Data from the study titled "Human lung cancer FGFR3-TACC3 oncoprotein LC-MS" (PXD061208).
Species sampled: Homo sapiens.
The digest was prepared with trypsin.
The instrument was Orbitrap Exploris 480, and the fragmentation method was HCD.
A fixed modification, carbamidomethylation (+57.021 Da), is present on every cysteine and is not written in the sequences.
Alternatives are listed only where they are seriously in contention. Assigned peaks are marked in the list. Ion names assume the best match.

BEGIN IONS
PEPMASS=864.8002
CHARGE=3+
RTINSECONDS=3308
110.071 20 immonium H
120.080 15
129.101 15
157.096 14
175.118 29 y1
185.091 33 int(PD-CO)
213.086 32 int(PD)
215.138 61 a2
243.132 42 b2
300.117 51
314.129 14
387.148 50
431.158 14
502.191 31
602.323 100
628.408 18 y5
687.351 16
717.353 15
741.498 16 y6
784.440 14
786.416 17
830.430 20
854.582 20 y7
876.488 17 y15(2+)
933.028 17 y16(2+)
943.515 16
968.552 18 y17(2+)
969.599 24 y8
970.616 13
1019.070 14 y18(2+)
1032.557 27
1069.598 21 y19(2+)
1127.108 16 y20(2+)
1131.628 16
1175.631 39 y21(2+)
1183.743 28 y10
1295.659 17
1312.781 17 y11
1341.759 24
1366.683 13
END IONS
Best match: IEPDTTALSTNHETIDLLVQILR (probable)
Chemical formula: C113H190N30O39 | Theoretical neutral mass: 2591.3806 Da | Explained intensity: 48% | Bond coverage: 14 of 22 | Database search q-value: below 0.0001 | Source protein: ATPase MORC2 (MORC2, Q9Y6X9) | Position in protein: 894-916 | Taxon: Homo sapiens | Neutral mass: 2591.379 Da | Residues the ladder does not order: I1-E2, S9-H12, T14-I15, V19-L22